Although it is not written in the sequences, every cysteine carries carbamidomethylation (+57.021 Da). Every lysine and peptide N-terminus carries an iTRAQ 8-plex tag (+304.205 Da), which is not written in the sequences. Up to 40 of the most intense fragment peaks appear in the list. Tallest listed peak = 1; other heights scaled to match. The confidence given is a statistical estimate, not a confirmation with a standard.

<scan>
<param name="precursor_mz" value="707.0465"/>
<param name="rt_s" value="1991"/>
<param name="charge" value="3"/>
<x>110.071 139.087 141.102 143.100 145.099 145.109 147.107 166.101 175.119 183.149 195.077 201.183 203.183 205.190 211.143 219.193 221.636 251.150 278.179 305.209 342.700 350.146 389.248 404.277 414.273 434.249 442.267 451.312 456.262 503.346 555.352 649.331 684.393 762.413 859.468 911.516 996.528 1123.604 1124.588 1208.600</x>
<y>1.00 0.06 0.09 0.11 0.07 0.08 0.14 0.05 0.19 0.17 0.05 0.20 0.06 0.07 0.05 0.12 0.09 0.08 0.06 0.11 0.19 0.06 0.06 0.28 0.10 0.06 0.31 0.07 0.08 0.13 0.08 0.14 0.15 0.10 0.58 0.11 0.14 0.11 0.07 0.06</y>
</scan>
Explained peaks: immonium H = 110.07; y1 = 175.12; internal PI-CO = 183.15; internal PI = 211.14; b1++ = 221.64; b2++ = 278.18; tag ion = 305.21; b3++ = 342.70; internal PDH = 350.15; y3 = 389.25; a1 = 414.27; b1 = 442.27; b5++ = 456.26; b2 = 555.35; y5 = 649.33; b3 = 684.39; y6 = 762.41; y7 = 859.47; b5 = 911.52; y8 = 996.53; b7 = 1123.60; y10 = 1208.60
Peptide: HLEINPDHPIMETLR 0.99
Mods: only the fixed ones | Chemical formula: C86[13C]7H151N26[15N]O27S | Theoretical neutral mass: 2118.1199 Da | Backbone bonds with an ion: 10 of 14 | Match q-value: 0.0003 | Neutral mass: 2118.118 Da | Order not fixed by the main ion series: I4-N5, P6-D7, M11-E12, T13-L14

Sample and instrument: Proteins were subjected to digestion with trypsin. The instrument used was Q Exactive.